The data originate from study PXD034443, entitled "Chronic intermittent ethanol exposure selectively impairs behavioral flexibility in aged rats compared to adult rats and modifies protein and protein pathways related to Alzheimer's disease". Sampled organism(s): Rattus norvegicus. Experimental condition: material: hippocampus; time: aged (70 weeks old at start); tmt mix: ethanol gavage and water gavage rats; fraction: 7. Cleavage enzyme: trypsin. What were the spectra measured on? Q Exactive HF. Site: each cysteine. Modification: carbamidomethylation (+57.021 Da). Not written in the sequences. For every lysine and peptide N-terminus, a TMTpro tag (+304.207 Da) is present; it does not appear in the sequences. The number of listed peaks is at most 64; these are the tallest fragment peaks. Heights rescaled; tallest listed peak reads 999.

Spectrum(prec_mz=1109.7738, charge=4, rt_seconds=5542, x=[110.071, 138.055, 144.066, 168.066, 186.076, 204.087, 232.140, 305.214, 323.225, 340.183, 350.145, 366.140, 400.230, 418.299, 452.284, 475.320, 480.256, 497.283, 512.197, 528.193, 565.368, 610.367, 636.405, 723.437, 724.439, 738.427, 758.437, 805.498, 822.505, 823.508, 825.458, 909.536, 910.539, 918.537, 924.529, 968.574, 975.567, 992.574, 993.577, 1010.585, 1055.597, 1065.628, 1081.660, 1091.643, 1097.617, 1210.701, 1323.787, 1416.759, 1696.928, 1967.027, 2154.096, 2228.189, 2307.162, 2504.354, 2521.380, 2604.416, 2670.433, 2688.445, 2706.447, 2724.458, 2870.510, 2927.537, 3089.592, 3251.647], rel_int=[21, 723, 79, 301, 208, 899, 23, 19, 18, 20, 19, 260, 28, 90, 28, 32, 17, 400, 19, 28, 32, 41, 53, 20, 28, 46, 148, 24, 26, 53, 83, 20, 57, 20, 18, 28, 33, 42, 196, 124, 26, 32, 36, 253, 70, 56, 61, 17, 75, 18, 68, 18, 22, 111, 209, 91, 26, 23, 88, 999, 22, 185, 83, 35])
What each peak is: 138.055 (HexNAc fragment oxonium); 144.066 (HexNAc fragment oxonium); 168.066 (HexNAc-2H2O oxonium); 186.076 (HexNAc-H2O oxonium); 204.087 (HexNAc oxonium); 232.140 (y2+); 305.214 (whole tag); 366.140 (HexHexNAc oxonium); 400.230 (y4+); 418.299 (b1+); 475.320 (b2+); 480.256 (y5-NH3+); 497.283 (y5+); 512.197 (HexHexNAcFuc oxonium); 528.193 (Hex2HexNAc oxonium); 610.367 (y6+); 738.427 (y8+); 758.437 (b5+); 825.458 (y9+); 924.529 (y10+); 968.574 (b7+); 1097.617 (b8+); 1210.701 (b9+); 1323.787 (b10+); 1696.928 (b13+); 2521.380 (Y0+); 2724.458 (Y1+); 2870.510 (Y1+Fuc+); 2927.537 (Y2+); 3089.592 (Y3+); 3251.647 (Y4+)
Ranking: {"IGPGEPLELLCNVSGALPPAGR, glycosylated (about 1915 Da of glycan, composition uncertain)": "90%"}
Precursor neutral mass: 4435.066 Da